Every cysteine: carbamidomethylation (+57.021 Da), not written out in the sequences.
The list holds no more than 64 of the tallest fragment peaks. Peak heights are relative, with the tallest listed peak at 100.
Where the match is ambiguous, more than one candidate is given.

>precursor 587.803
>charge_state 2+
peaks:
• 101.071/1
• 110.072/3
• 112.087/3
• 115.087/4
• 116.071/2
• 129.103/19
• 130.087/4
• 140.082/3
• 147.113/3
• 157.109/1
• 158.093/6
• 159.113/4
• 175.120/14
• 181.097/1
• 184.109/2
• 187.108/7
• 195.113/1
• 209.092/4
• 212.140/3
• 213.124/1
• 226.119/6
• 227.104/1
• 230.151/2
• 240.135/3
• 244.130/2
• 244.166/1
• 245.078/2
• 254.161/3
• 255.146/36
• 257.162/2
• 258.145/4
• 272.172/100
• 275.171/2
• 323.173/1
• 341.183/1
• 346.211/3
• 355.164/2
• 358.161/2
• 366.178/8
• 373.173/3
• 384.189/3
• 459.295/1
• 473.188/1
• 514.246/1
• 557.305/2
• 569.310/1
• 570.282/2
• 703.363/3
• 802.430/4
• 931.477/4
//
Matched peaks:
147.11	y1
275.17	y2
346.21	y3
459.30	y4
703.36	y6
802.43	y7
931.48	y8
244.13	b2
373.17	b3
129.10	y1-H2O
130.09	y1-NH3
257.16	y2-H2O
258.15	y2-NH3
226.12	b2-H2O
227.10	b2-NH3
355.16	b3-H2O
101.07	immonium Q
Putative IDs: {"DKEVDELAQK": 0.90}
Protein: Ran GTPase activating protein 1 (NCU03207, Q7SGW2)
Protein's organism: Neurospora crassa
Measured neutral mass: 1173.591 Da
Order not fixed by the main ion series: D1-K2, D5-E6

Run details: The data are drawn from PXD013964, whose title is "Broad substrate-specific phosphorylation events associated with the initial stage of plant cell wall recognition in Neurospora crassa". Derived from Neurospora crassa. Experimental condition: strain: FGSC 2489; genotype: wild type; medium: Vogel's salts, pre-grown on 2% sucrose; treatment: D-xylose; dose: 2 mM; time: 2 minute. The peptides result from digestion with trypsin. Data acquired on Q Exactive.